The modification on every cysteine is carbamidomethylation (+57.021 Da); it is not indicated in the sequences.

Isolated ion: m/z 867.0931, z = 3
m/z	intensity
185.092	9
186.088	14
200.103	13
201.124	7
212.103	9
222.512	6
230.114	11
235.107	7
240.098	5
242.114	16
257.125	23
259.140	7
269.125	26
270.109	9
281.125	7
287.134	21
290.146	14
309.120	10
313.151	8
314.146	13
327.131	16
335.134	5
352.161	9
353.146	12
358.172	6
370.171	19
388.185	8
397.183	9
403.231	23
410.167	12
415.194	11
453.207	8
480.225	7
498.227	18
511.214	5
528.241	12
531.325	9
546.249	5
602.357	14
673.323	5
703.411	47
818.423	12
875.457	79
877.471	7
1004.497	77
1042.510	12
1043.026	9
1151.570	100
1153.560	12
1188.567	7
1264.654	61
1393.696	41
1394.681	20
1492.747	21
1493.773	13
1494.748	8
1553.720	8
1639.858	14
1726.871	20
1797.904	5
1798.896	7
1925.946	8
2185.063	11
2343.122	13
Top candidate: GAQGTTGTQASFVELFEGDTAKIDR, very high, 99%
Modified residues: none; Chemical formula: C111H175N31O41; Calculated mass: 2598.2562 Da; Error: +0.5 ppm; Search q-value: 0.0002; Observed mass: 2598.257 Da
Peaks accounted for: 186.088 [int QG] | 200.103 [int AQ] | 212.103 [int TQ-H2O] | 230.114 [int TQ] | 235.107 [int SF] | 240.098 [b3-NH3] | 257.125 [b3] | 269.125 [int QGT-H2O] | 287.134 [int QGT] | 290.146 [y2] | 314.146 [b4] | 358.172 [int AQGT] | 388.185 [int QGTT] | 397.183 [b5-H2O] | 403.231 [y3] | 415.194 [b5] | 498.227 [b6-H2O] | 531.325 [y4] | 602.357 [y5] | 703.411 [y6] | 875.457 [y8] | 1004.497 [y9] | 1042.510 [y19++] | 1151.570 [y10] | 1188.567 [b13-H2O] | 1264.654 [y11] | 1393.696 [y12] | 1492.747 [y13] | 1726.871 [y15] | 1797.904 [y16] | 1798.896 [y16 13C] | 1925.946 [y17] | 2185.063 [y20] | 2343.122 [y22]

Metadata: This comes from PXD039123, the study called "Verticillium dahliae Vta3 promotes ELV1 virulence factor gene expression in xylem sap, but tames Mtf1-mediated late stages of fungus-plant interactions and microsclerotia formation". Species: Verticillium dahliae JR2. Experimental condition: strain: JR2; material: mycelium; medium: potato dextrose medium; time: 5 days growth; extract: GFP-Trap pull-down eluate. Digest: trypsin. Instrument: Q Exactive HF. Fragment peaks have been charge-reduced to 1+ wherever their charge could be determined.